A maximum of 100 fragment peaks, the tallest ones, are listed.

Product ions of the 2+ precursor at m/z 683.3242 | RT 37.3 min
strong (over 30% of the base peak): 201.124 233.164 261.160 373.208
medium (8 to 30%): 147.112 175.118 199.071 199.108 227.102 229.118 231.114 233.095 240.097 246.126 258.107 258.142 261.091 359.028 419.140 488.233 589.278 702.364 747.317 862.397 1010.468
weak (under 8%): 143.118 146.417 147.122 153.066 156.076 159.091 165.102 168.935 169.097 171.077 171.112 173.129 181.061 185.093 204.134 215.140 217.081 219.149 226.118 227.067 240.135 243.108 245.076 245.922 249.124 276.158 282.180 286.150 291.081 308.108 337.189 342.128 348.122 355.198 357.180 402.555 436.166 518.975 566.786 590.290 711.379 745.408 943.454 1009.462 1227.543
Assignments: {"y1": 147.11, "a2": 201.12, "b2": 229.12, "y2-H2O": 258.14, "y2": 276.16, "internal DPE": 342.13, "y3-H2O": 355.20, "b3": 357.18, "y3": 373.21, "internal QFC[+57.0215]": 436.17, "y4": 488.23, "y5": 589.28, "y6": 702.36, "y7": 862.40, "y8": 1009.46}
ID: VEQFC[+57.0215]ITDPEK - 99%
Modified residues: carbamidomethylation on C5 | Formula: C59H92N14O21S | Mass error: +4.1 ppm | Share of listed intensity explained: 39% | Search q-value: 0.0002 | From protein: Serine--tRNA ligase, cytoplasmic (MMYC01_200713, A0A175WDN5) | Taxon: Madurella mycetomatis

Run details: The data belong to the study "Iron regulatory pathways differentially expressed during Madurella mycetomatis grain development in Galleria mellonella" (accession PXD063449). Organism of origin: Madurella mycetomatis. Madurella mycetomatis grain formation was studied in a Galleria mellonella larval infection model by transcriptomics. Experimental condition: strain: MM55; material: mycelia; treatment: iron limitation; time: 7 days; medium: iron-deplete yeast nitrogen base with glucose and glutamine, pH 6.5; extract: SDS lysate, FASP tryptic digest. Digestion: trypsin. Instrument: Q Exactive, HCD.